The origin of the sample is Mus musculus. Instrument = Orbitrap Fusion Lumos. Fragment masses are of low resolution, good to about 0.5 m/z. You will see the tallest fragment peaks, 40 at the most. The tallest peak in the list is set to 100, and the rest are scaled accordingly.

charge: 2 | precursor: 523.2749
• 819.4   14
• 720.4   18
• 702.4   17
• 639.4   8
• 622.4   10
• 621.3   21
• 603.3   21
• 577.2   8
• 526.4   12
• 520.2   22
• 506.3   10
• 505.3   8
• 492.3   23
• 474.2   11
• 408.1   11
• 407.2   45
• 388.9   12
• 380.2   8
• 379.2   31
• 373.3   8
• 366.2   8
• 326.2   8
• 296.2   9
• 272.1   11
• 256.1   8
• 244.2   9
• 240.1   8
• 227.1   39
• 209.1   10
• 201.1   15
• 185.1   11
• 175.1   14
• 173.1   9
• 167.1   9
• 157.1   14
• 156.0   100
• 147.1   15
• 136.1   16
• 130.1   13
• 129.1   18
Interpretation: [Ammonia-loss]-QGTHITVVAH (99%)
Molecular formula: C46H72N14O14
Precursor mass error: +0.0 ppm
Bonds covered: 7 of 9
Observed mass: 1044.535 Da
Order taken from the database: Q1-T3
Assigned peaks: 156.0 y1 | 209.1 y2-18 | 227.1 y2 | 326.2 y3 | 379.2 a4 | 388.9 y7(2+) | 407.2 b4 | 408.1 b4+i | 520.2 b5 | 526.4 y5 | 603.3 b6-18 | 621.3 b6 | 622.4 b6+i | 639.4 y6 | 702.4 b7-18 | 720.4 b7 | 819.4 b8